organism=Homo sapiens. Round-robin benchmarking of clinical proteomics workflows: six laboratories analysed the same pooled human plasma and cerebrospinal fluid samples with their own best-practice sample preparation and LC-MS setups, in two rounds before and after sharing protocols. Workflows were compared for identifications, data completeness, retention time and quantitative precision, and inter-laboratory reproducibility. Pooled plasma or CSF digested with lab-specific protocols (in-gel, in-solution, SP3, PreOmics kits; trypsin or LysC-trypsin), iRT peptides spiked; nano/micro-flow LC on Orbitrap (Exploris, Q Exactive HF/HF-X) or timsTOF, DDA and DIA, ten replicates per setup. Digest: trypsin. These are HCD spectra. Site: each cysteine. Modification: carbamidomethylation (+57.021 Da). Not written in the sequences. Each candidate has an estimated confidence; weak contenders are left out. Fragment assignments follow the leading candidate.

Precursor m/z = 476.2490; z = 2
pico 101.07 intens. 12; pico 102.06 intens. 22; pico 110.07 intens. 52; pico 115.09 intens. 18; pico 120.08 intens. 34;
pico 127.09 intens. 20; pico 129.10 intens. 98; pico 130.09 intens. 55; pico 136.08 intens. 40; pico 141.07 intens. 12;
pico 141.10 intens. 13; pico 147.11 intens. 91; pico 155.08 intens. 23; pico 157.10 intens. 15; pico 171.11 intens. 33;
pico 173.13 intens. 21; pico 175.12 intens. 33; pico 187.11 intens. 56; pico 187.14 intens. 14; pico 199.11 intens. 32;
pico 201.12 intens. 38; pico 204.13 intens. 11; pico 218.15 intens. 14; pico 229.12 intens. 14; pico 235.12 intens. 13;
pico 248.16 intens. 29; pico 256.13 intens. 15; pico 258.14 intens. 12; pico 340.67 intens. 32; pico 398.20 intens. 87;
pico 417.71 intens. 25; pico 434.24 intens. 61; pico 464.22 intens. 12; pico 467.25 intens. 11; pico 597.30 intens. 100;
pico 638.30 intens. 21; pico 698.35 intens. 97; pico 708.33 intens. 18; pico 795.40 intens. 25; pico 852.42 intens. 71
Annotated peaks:
175.12 → y1
434.24 → y4
597.30 → y5
698.35 → y6
795.40 → y7
398.20 → y7²⁺
852.42 → y8
157.10 → b2
340.67 → y6-H2O²⁺
417.71 → y8-H2O²⁺
129.10 → a2
467.25 → p-H2O²⁺
127.09 → internal GP-CO
155.08 → internal GP
171.11 → internal PT-CO
199.11 → internal PT
256.13 → internal GPT
136.08 → imm(Y)
Potential peptides:
1. VGPTYSTAR - 99%
Modified residues: none | Calculated mass: 950.4821 Da | Intensity explained: 59% | Protein match: Protocadherin Fat 2 (FAT2, Q9NYQ8) | Protein positions: 3747-3755 | Taxon: Homo sapiens | Neutral mass: 950.483 Da